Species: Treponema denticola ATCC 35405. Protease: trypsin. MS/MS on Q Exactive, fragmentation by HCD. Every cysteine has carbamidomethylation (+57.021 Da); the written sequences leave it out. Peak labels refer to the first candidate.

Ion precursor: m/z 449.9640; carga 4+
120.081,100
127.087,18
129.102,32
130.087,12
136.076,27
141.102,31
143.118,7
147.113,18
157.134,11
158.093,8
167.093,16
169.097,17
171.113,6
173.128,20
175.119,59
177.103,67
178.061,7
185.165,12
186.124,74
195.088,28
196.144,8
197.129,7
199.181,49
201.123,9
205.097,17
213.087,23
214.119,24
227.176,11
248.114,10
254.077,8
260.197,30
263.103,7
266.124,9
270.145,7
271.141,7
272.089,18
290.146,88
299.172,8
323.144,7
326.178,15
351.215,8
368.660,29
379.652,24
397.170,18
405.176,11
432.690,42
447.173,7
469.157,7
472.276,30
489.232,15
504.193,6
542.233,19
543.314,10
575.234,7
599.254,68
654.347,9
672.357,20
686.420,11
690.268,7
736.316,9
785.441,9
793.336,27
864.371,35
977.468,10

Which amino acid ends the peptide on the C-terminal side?
Arginine (R).

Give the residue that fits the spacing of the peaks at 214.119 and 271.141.
Subtraction gives 57.022, which matches the residue mass of glycine (G) (57.021).

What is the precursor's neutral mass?
1795.827 Da, calculated as (m/z − 1.00728) × 4.

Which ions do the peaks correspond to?
immonium F	120.081
y1-NH3	158.093
internal GH-CO	167.093
internal SL-CO	173.128
y1	175.119
internal GF-CO	177.103
a2	186.124
internal GH	195.088
internal LI-CO	199.181
internal SL	201.123
internal GF	205.097
b2	214.119
internal LI	227.176
internal FD	263.103
internal AGH	266.124
b3	271.141
y2	290.146
internal AGHG	323.144
y6^2	368.660
y7^2	397.170
y3	405.176
y8^2	432.690
internal HGHD	447.173
y9^2	489.232
y4	542.233
y5	599.254
b7-NH3	690.268
y6	736.316
y7	793.336
y8	864.371

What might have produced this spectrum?
NVGFDSSLIAGHGHDDR (confidence 99%)

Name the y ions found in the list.
y1, y2, y3, y4, y5, y6, y7, y8 and y9.